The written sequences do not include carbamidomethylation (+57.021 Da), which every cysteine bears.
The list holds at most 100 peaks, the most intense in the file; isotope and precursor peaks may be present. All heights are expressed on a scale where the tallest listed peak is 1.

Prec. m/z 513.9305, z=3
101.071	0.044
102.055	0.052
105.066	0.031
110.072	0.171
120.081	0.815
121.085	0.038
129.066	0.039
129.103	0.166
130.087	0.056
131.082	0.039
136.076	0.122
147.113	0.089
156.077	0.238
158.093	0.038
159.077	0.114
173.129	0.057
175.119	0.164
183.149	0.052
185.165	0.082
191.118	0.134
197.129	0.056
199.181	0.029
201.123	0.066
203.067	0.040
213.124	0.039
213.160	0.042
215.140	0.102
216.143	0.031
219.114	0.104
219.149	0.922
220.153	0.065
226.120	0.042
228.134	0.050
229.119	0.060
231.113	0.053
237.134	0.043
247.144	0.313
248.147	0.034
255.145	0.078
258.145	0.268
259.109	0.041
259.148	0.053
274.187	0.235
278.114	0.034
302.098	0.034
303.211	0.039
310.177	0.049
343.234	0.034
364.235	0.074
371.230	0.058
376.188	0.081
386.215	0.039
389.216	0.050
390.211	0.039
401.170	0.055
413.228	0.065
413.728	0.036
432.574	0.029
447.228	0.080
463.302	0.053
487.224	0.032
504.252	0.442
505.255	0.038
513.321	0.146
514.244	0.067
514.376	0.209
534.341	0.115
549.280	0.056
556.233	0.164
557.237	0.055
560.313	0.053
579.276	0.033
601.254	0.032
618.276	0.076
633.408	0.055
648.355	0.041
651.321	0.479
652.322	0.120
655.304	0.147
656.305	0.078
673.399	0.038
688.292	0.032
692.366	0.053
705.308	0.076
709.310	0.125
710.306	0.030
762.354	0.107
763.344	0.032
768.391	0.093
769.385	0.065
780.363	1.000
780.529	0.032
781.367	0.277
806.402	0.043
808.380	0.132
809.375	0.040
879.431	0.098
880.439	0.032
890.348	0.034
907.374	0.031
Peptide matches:
- LLHVAVSDSNDDVR [good, 90%]
PTMs: none
Chemical formula: C64H106N20O24
Theoretical neutral mass: 1538.7689 Da
Precursor mass error: +0.5 ppm
Order not fixed by the main ion series: L1-H3, S7-D8, S9-D11
Fragment ions: 175.119 -> y_1 | 274.187 -> y_2 | 389.216 -> y_3 | 705.308 -> y_6 | 907.374 -> y_8 | 364.235 -> b_3 | 463.302 -> b_4 | 534.341 -> b_5 | 633.408 -> b_6 | 158.093 -> y_1-17 | 601.254 -> y_5-17 | 688.292 -> y_6-17 | 890.348 -> y_8-17 | 199.181 -> a_2 | 110.072 -> imm. H

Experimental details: The proteins were cleaved with trypsin. The fragments were produced by HCD.